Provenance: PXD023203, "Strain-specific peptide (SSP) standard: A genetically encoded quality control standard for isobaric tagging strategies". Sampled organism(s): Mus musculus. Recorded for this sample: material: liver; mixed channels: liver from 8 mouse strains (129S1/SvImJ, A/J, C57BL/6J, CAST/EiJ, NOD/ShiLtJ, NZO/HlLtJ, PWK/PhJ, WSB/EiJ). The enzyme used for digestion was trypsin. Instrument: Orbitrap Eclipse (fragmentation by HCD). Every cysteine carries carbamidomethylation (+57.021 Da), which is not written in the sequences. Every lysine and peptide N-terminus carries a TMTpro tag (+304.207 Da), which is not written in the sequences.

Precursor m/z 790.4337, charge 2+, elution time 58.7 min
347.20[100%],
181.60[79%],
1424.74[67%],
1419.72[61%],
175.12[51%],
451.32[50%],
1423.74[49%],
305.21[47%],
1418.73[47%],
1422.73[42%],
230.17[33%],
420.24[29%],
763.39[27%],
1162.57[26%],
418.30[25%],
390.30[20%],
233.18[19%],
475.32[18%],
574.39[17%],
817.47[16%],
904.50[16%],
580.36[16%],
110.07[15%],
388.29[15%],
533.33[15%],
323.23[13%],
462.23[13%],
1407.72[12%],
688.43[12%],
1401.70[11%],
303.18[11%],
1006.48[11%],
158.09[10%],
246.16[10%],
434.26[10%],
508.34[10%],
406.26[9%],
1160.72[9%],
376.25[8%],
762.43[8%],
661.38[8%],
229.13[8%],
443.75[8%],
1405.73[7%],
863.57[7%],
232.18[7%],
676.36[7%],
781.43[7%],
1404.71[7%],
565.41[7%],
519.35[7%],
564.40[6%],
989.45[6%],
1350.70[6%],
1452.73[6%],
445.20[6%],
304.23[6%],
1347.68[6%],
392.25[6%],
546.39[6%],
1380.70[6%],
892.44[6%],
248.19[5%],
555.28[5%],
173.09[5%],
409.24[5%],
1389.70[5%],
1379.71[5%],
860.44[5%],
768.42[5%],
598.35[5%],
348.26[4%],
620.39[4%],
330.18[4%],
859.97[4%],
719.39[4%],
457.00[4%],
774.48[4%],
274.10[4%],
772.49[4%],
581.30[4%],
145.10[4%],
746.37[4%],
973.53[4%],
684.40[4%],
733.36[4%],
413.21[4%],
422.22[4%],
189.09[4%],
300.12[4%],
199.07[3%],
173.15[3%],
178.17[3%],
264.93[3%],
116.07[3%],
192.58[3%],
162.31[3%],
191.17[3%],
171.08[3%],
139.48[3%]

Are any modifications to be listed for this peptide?
Nope.

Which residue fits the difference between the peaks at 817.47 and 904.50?
The observed gap, 87.03, agrees with the residue mass of serine (S), 87.03.

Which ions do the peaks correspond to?
175.12 [y1]; 246.16 [y2]; 347.20 [y3]; 462.23 [y4]; 676.36 [y6]; 763.39 [y7]; 892.44 [y8]; 1006.48 [y9]; 1162.57 [y11]; 418.30 [b1]; 475.32 [b2]; 574.39 [b3]; 688.43 [b4]; 817.47 [b5]; 904.50 [b6]; 158.09 [y1-NH3]; 229.13 [y2-NH3]; 330.18 [y3-NH3]; 445.20 [y4-NH3]; 746.37 [y7-NH3]; 989.45 [y9-NH3]; 390.30 [a1]; 546.39 [a3]; 781.43 [precursor-H2O(2+)]; 305.21 [whole tag]

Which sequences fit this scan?
LGVNESLTDTAR (prob. 99%)

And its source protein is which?
Ornithine transcarbamylase, mitochondrial (Otc, P11725), residues 118 to 129.

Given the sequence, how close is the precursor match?
That is an error of -0.6 ppm, since the calculated m/z is 790.4342.